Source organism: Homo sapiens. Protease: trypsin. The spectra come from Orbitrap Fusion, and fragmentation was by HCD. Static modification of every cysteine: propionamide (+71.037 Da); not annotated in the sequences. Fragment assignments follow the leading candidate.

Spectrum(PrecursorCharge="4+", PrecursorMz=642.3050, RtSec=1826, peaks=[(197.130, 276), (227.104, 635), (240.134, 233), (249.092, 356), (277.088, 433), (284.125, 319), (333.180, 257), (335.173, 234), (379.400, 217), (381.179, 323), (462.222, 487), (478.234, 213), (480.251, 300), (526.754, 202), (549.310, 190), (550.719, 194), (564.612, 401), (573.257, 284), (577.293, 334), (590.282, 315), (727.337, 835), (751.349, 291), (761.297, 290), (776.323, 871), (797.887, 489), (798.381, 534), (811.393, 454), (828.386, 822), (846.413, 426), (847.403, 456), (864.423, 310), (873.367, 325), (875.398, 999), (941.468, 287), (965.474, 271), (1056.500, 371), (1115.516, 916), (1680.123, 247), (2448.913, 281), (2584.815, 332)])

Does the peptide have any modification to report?
Yes. What should be reported: oxidation on M1.

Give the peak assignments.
{"333.180": "y3", "462.222": "y4", "590.282": "y5", "727.337": "y6", "828.386": "y7", "941.468": "y8", "1115.516": "y9", "797.887": "y14 2+", "846.413": "y15 2+", "564.612": "y15 3+", "277.088": "b2", "776.323": "b6", "875.398": "b7", "573.257": "y5-NH3", "249.092": "a2", "847.403": "a7", "197.130": "internal VP", "227.104": "internal PE", "284.125": "internal GPE", "381.179": "internal PGPE", "478.234": "internal PPGPE", "480.251": "internal PGPEV", "798.381": "y14 2+ isotope"}

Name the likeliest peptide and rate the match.
M[Oxidation]EQKENVPPGPEVCITHQEGEK (near certain, 99%)